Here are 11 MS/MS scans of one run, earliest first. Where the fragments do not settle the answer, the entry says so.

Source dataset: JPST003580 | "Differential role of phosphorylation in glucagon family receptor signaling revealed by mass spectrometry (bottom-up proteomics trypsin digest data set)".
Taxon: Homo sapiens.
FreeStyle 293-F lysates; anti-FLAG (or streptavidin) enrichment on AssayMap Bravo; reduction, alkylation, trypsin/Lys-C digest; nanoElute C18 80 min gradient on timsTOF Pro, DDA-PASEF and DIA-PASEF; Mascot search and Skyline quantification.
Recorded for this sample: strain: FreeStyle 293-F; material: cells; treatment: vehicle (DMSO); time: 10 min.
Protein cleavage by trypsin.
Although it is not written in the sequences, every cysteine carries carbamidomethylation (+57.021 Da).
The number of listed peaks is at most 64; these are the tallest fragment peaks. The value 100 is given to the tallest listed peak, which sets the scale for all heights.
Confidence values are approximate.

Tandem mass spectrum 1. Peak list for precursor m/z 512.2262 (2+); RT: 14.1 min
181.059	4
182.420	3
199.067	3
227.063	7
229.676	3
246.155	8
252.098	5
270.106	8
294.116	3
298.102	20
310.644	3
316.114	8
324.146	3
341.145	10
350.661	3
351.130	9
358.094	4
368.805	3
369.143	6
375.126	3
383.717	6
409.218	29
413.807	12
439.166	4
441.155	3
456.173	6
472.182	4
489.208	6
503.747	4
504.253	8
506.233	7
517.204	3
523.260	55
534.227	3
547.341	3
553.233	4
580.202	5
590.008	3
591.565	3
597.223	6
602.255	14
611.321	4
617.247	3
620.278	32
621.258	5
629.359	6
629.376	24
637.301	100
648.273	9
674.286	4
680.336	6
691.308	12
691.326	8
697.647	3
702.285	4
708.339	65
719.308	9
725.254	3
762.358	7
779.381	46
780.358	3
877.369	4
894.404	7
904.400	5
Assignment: EDAANNYAR
ID confidence: 0.99
Monoisotopic mass: 1022.4417 Da | Precursor error: -3.8 ppm
Assigned peaks:
227.063 → b2-H2O
246.155 → y2
298.102 → b3-H2O
310.644 → y5-NH3^2
316.114 → b3
369.143 → b4-H2O
409.218 → y3
506.233 → y4-NH3
523.260 → y4
597.223 → b6-H2O
620.278 → y5-NH3
637.301 → y5
691.308 → y6-NH3
708.339 → y6
779.381 → y7
877.369 → y8-NH3
894.404 → y8

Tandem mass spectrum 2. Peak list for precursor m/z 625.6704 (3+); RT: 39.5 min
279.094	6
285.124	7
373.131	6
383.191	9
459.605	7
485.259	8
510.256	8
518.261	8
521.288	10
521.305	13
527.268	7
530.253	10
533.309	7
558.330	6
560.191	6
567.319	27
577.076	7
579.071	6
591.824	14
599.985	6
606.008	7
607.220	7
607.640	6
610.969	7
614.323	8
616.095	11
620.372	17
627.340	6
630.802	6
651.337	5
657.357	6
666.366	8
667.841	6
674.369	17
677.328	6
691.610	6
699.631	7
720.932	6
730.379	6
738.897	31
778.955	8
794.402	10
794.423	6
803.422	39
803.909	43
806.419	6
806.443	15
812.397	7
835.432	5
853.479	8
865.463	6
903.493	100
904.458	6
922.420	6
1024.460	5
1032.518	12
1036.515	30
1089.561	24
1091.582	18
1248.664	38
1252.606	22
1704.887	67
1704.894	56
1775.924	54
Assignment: VAVEEVDEEGKFVRLR
ID confidence: 0.98
Monoisotopic mass: 1873.9898 Da | Precursor error: -0.2 ppm | Species: Homo sapiens
Assigned peaks:
510.256 → b5-H2O
558.330 → y9-H2O^2
567.319 → y9^2
627.340 → b6
674.369 → y11^2
730.379 → y12-NH3^2
738.897 → y12^2
794.402 → b14^2
803.422 → y13^2
1248.664 → y10
1704.894 → y14
1775.924 → y15

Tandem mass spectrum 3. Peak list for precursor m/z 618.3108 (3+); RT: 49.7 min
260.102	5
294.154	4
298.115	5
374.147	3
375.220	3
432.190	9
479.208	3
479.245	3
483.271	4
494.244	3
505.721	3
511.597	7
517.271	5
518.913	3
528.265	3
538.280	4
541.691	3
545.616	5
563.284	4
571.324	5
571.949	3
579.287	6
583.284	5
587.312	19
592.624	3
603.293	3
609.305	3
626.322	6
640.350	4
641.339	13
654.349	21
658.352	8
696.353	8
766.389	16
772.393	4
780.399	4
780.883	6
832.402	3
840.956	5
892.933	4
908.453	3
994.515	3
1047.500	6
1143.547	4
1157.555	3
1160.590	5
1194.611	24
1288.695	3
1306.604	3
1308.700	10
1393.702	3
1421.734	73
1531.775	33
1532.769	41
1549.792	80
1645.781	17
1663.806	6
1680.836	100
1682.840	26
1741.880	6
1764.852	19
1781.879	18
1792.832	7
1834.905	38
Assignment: ATMQNLNDRLASYLDK
ID confidence: 0.99
Monoisotopic mass: 1851.9149 Da | Precursor error: -2.3 ppm | Species: Homo sapiens
Assigned peaks:
374.147 → internal MQN
375.220 → y3
432.190 → b4
483.271 → y8^2
517.271 → y13^3
538.280 → y4
579.287 → b10^2
654.349 → y11^2
696.353 → y6
766.389 → y13-H2O^2
832.402 → y14-NH3^2
1194.611 → y10
1421.734 → y12
1531.775 → y13-H2O
1532.769 → y13-NH3
1549.792 → y13
1663.806 → y14-NH3
1680.836 → y14
1764.852 → y15-NH3
1781.879 → y15

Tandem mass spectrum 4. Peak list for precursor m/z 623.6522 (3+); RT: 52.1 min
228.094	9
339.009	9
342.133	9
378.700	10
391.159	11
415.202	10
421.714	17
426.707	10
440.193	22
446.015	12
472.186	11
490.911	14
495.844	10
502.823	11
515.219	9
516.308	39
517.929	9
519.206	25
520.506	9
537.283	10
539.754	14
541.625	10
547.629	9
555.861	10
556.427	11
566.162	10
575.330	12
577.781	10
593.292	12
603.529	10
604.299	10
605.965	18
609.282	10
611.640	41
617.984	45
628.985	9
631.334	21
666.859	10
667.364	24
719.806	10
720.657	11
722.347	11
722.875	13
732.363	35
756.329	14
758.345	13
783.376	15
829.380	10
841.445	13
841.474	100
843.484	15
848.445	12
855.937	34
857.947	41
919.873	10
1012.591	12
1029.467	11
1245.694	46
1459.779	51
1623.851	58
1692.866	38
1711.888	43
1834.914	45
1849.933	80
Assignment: GTSYQSPHGIPIDLLDR
ID confidence: 0.90
Monoisotopic mass: 1867.9428 Da | Precursor error: -4.3 ppm | Species: Homo sapiens
Assigned peaks:
228.094 → b3-H2O
391.159 → b4-H2O
516.308 → y4
519.206 → b5-H2O
617.984 → parent-NH3^3
631.334 → y5
666.859 → y12^2
667.364 → internal PIDLLD
841.474 → y7
855.937 → y15^2
1245.694 → y11
1623.851 → y14
1692.866 → y15-H2O

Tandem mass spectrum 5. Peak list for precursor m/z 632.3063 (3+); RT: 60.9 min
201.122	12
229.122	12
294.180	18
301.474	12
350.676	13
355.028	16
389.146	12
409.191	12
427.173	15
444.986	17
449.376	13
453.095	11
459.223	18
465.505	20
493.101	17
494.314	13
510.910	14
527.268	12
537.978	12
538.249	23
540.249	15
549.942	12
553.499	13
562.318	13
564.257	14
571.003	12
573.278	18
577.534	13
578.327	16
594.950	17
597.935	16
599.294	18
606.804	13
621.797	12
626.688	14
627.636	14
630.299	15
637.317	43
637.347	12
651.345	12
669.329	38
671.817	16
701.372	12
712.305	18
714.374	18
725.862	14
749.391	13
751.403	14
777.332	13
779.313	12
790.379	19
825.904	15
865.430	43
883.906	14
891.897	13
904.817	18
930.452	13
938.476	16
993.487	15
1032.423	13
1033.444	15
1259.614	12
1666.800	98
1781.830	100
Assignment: LDSELRGMQDLVEDFK
ID confidence: 0.99
Monoisotopic mass: 1893.9142 Da | Precursor error: -9.0 ppm | Species: Homo sapiens
Assigned peaks:
201.122 → a2
229.122 → b2
294.180 → y2
538.249 → y4
564.257 → b10-H2O^2
637.317 → y5
669.329 → y11^2
714.374 → b6
725.862 → y12^2
790.379 → y13^2
865.430 → y7
993.487 → y8
1666.800 → y14
1781.830 → y15

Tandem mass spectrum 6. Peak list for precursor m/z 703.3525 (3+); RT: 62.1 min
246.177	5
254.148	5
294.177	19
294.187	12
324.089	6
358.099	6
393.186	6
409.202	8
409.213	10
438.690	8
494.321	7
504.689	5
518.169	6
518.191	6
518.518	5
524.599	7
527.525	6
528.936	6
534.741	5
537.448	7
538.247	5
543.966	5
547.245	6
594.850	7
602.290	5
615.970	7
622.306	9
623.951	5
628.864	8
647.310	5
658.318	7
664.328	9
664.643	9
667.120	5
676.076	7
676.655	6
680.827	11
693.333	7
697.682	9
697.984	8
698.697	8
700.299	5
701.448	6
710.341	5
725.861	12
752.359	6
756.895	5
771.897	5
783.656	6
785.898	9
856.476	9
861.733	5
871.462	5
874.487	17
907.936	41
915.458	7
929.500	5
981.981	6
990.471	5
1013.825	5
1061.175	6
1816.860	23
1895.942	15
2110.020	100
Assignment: GRLDSELRGMQDLVEDFK
ID confidence: 0.90
Monoisotopic mass: 2107.0368 Da | Precursor error: -0.5 ppm | Species: Homo sapiens
Assigned peaks:
294.177 → y2
409.213 → y3
538.247 → y4
622.306 → b11^2
658.318 → b6
697.682 → parent-NH3^3
725.861 → y12^2
785.898 → b14^2
907.936 → b16^2

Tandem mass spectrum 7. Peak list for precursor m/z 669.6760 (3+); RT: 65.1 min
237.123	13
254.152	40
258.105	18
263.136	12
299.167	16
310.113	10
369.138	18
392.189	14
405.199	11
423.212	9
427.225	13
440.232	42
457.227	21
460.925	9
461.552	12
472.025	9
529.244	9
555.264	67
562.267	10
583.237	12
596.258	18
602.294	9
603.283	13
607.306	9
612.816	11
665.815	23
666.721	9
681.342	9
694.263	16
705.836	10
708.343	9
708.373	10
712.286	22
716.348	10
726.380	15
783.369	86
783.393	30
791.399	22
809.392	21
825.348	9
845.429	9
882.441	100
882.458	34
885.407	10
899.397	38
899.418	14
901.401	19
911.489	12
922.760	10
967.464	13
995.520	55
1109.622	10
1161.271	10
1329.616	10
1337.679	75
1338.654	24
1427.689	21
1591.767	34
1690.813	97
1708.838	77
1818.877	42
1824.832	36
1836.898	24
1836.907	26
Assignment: unknown

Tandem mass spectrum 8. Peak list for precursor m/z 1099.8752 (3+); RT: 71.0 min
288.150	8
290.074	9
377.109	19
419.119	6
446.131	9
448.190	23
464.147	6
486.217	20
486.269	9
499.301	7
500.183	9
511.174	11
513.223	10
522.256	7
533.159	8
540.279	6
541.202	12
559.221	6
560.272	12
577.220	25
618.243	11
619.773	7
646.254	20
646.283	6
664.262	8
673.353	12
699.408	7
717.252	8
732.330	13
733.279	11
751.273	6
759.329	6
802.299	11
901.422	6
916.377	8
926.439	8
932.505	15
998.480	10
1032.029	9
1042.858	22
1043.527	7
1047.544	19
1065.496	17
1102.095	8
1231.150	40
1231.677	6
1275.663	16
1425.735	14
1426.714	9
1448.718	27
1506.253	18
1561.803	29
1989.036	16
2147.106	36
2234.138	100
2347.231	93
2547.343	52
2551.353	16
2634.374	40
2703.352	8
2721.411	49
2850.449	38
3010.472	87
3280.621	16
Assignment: SSICESSSLISSATAAALLSSGAVDYCLHVLK
ID confidence: 0.90
Monoisotopic mass: 3296.6268 Da | Precursor error: -7.0 ppm | Species: Homo sapiens
Assigned peaks:
288.150 → b3
377.109 → internal CES
448.190 → b4
464.147 → internal CESS
559.221 → b5-H2O
577.220 → b5
646.254 → b6-H2O
664.262 → b6
733.279 → b7-H2O
932.505 → y7
1047.544 → y8
1425.735 → y28^2
1448.718 → y13
1561.803 → y14
1989.036 → y19
2147.106 → y21
2234.138 → y22
2347.231 → y23
2547.343 → y25
2634.374 → y26
2703.352 → y27-H2O
2721.411 → y27
2850.449 → y28
3010.472 → y29

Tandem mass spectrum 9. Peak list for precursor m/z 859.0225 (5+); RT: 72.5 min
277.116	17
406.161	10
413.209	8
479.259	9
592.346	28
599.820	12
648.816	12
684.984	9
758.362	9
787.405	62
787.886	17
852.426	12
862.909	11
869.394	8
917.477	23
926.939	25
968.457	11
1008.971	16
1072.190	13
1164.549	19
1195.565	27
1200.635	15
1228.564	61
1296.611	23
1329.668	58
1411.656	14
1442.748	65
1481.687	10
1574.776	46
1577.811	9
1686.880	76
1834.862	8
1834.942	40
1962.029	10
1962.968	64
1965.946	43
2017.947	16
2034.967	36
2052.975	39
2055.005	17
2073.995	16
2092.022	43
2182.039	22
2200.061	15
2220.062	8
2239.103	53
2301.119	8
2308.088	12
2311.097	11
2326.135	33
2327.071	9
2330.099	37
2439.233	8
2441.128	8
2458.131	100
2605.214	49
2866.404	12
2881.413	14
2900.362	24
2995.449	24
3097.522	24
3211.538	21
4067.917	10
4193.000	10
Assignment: VIEHIMEDLDTNADKQLSFEEFIMLMARLTWASHEK
ID confidence: 0.99
Monoisotopic mass: 4290.0799 Da | Precursor error: -0.9 ppm | Species: Homo sapiens
Assigned peaks:
277.116 → internal FE
406.161 → internal FEE
413.209 → y3
479.259 → b4
592.346 → b5
599.820 → y10^2
648.816 → b11^2
787.405 → y13^2
852.426 → b7
862.909 → b15^2
917.477 → y15^2
926.939 → b16^2
1195.565 → b10
1296.611 → b11
1329.668 → y11
1442.748 → y12
1481.687 → b13
1686.880 → y14
1834.862 → b16-H2O
1962.968 → y16
1965.946 → b17
2034.967 → b18-H2O
2052.975 → b18
2073.995 → y17-H2O
2092.022 → y17
2182.039 → b19-H2O
2200.061 → b19
2239.103 → y18
2308.088 → y19-H2O
2311.097 → b20-H2O
2326.135 → y19
2439.233 → y20
2441.128 → b21-NH3
2458.131 → b21
2605.214 → b22
2881.413 → y24
2995.449 → y25
3211.538 → y27

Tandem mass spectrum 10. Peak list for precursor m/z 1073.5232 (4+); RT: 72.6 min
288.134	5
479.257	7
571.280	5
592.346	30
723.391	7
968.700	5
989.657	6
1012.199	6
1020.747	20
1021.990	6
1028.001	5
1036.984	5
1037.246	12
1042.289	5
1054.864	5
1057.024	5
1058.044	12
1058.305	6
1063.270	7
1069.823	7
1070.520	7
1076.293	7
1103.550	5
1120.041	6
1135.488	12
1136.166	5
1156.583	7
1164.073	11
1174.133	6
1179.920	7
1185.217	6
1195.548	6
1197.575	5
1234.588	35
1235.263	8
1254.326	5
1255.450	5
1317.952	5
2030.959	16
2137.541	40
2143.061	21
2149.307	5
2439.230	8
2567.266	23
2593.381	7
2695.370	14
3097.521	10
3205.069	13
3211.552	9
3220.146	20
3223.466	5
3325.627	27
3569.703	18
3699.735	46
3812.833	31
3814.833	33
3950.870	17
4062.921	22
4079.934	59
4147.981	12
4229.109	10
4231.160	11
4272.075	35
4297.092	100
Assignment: VIEHIMEDLDTNADKQLSFEEFIMLMARLTWASHEK
ID confidence: 0.90
Monoisotopic mass: 4290.0799 Da | Precursor error: -3.8 ppm | Species: Homo sapiens
Assigned peaks:
479.257 → b4
571.280 → y5
592.346 → b5
723.391 → b6
1120.041 → y18^2
1195.548 → b10
2030.959 → y34-H2O^2
2439.230 → y20
2567.266 → y21
2695.370 → y22
3211.552 → y27
3699.735 → y31
3812.833 → y32

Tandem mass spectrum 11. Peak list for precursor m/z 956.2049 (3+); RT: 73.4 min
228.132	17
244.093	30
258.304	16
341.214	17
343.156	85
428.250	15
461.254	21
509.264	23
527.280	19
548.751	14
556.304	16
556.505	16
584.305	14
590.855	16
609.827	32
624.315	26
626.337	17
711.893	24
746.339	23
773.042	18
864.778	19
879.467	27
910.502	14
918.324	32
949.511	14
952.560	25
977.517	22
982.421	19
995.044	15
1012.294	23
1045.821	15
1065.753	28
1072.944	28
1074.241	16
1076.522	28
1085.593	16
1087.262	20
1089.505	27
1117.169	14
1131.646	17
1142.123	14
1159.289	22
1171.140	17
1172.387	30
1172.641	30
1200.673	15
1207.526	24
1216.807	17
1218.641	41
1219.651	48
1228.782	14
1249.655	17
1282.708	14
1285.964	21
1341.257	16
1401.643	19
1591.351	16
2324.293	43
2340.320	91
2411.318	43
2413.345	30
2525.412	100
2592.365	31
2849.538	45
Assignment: DAGVIAGLNVLRIINEPTAAAIAYGLDR
ID confidence: 0.90
Monoisotopic mass: 2865.5712 Da | Precursor error: +7.5 ppm | Species: Homo sapiens
Assigned peaks:
228.132 → internal AGV
244.093 → b3
341.214 → internal IIN
343.156 → b4
509.264 → b6-H2O
527.280 → b6
556.304 → a7
584.305 → b7
609.827 → y12^2
910.502 → b10
949.511 → y9
995.044 → b20^2
1085.593 → y20^2
1142.123 → y21^2
1218.641 → y12
1219.651 → y12 M+1
2340.320 → y22
2411.318 → y23